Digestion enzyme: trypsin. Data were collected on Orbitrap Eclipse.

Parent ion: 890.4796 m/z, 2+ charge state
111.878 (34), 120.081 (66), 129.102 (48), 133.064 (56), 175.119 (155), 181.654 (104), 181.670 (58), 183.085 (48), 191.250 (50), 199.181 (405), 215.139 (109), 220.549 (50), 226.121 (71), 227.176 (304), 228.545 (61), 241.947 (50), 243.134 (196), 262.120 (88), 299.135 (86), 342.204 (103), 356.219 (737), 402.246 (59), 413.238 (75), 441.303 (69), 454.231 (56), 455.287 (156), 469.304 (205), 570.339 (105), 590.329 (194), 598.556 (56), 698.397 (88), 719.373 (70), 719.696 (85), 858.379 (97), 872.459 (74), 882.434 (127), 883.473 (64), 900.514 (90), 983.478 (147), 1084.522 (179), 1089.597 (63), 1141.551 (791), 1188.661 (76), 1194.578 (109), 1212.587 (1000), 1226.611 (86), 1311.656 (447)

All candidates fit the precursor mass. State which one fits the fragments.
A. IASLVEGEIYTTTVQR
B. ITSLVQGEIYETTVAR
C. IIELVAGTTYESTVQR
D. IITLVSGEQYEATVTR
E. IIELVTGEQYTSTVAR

Answer: C
Looking at matched b and y ions, we get 2 for A, 2 for B, 13 for C, 3 for D and 6 for E.

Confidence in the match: firm, 99%
Peak labels:
y1+: 175.119
a2+: 199.181
internal-IE-CO: 215.139
b2+: 227.176
internal-IE: 243.134
internal-ELV: 342.204
b3+: 356.219
y3+: 402.246
internal-ELVA: 413.238
internal-IELV: 455.287
b4+: 469.304
y5+: 590.329
y6+: 719.373
y7+: 882.434
y8+: 983.478
y9+: 1084.522
y10+: 1141.551
y11-H2O+: 1194.578
y11+: 1212.587
y12+: 1311.656